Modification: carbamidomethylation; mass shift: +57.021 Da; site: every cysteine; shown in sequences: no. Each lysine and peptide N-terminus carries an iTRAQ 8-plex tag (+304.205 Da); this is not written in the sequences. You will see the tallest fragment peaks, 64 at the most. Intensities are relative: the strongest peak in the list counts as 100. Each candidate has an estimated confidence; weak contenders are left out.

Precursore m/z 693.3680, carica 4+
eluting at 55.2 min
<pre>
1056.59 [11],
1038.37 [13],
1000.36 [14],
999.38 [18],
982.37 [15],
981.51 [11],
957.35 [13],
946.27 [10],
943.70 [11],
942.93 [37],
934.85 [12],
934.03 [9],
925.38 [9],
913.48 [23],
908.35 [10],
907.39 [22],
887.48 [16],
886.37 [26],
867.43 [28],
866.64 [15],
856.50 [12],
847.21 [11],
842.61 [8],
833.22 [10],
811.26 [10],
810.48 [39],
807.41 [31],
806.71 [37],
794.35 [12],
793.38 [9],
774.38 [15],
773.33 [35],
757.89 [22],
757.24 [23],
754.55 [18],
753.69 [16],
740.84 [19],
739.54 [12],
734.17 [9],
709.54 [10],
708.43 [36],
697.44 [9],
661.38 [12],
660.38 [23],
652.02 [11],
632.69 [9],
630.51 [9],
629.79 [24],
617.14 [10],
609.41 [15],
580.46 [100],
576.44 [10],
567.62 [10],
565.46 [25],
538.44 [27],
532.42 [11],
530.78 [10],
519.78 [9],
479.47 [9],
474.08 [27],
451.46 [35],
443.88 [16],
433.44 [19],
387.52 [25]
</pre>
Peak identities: y1+ +K 451.46, y2+ +N 565.46, y4+ +ND 794.35, y6+ +DE 1038.37, y12++ 907.39, y13++ +A 942.93, b2+ +QV 532.42, b3+ +Q 660.38, b4+ +L 773.33, b9++ 697.44, b11++ +IL 810.48, b1+ or y1-H2O+ 433.44, b3+ M+1 661.38, b4+ M+1 774.38
Suggested sequence: QVQLLAEM[+15.9949]CILIDENDNK (very high)
Modified residues: oxidation on M8
Elemental formula: C104[13C]14H200N30[15N]2O39S2
Monoisotopic mass: 2769.4502 Da
Intensity explained: 26%
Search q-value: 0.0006
Protein match: Isopentenyl-diphosphate Delta-isomerase 1 (Idi1, O35760)
Order taken from the database: Q1-V2, E7-C9, D13-E14, N15-D16

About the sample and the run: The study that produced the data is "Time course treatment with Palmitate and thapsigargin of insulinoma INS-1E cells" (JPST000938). Taxonomy: Rattus rattus. Conditions of this sample: material: INS-1E insulinoma cells; strain: INS-1E. Cleaved with trypsin. Acquired on LTQ Orbitrap Velos with CID. Fragment masses are of low resolution, good to about 0.5 m/z.